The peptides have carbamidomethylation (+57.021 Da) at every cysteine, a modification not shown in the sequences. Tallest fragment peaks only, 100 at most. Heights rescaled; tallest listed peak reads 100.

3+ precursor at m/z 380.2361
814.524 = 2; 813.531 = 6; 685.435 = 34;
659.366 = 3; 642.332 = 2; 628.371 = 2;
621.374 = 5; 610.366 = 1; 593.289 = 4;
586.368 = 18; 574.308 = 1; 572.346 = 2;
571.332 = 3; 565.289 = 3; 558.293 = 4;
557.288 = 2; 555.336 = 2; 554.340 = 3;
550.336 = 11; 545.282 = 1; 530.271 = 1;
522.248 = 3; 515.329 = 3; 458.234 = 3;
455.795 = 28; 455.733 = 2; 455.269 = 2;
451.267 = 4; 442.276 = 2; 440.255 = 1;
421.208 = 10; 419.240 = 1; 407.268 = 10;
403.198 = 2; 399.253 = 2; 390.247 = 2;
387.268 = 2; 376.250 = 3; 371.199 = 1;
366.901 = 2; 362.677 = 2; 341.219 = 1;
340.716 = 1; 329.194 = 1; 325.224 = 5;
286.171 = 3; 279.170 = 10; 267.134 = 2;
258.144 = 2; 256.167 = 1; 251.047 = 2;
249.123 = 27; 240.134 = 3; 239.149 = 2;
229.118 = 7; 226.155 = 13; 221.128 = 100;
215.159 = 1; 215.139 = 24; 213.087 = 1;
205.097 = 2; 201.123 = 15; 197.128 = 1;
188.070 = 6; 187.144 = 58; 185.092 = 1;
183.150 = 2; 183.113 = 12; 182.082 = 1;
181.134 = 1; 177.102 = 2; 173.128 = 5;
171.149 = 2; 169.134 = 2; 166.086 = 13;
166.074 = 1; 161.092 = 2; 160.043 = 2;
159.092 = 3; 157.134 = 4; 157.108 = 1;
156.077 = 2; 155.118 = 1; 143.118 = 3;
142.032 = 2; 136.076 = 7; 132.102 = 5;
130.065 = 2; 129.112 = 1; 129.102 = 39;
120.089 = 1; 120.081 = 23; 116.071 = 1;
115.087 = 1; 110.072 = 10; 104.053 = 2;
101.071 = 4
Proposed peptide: LDPKVAQRVL, 0.99
Mods: none | Molecular formula: C51H91N15O14 | Theoretical neutral mass: 1137.6870 Da | Error: -0.5 ppm | Share of listed intensity explained: 22% | Taxon: Homo sapiens | Neutral mass: 1137.686 Da | Order not fixed by the main ion series: L1-D2, R8-V9
What each peak is:
101.071 → immonium Q
129.112 → immonium R
132.102 → y1
201.123 → a2
229.118 → b2
325.224 → internal PKV
387.268 → y3
407.268 → y7^2+
455.269 → internal VAQR
455.795 → y8^2+
515.329 → y4
586.368 → y5
685.435 → y6
813.531 → y7

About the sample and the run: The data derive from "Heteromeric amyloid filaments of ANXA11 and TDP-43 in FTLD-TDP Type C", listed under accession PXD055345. The sample was obtained from Homo sapiens. Conditions of this sample: material: prefrontal cortex, sarkosyl-insoluble filament extract; clinical group: FTLD-TDP type C; extract: sarkosyl-insoluble, chymotrypsin digest; fraction: 4. Digestion was done with chymotrypsin. Precursors were fragmented using HCD; instrument: Q Exactive Plus.